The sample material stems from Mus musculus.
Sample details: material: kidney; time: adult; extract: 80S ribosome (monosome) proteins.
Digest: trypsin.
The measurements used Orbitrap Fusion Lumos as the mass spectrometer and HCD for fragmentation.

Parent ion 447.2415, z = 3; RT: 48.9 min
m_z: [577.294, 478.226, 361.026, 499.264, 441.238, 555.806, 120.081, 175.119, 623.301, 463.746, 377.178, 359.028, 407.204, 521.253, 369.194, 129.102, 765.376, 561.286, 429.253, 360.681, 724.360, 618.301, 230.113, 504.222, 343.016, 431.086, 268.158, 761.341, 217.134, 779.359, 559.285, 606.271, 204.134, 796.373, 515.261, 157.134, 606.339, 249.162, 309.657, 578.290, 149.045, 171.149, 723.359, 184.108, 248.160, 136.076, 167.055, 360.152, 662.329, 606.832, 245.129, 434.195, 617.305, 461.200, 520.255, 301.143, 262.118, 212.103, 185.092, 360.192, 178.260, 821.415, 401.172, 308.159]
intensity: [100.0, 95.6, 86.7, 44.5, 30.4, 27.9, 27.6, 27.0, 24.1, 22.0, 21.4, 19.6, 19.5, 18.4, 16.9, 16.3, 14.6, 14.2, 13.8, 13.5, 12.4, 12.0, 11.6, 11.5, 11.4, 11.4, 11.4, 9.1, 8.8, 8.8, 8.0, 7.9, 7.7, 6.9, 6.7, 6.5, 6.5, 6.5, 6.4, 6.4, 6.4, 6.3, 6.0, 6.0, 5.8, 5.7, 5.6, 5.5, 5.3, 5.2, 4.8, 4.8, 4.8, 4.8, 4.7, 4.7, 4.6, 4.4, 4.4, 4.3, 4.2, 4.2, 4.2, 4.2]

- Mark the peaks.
  175.12 = y1 | 268.16 = y4++ | 407.20 = y6++ | 463.75 = y7++ | 499.26 = y8++ | 555.81 = y9++ | 230.11 = b2 | 796.37 = y6-NH3 | 212.10 = b2-H2O | 441.24 = parent-H2O+++ | 120.08 = immonium F | 136.08 = immonium Y

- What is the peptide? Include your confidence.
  {"QTLAIYDRFGR": 0.99}
Likely interfering peptide: MKFNPFVTSDR [z=3] - 377.18 = y3 | 478.23 = y4 | 521.25 = b4 | 577.29 = y5 | 724.36 = y6 | 765.38 = b6 | 821.42 = y7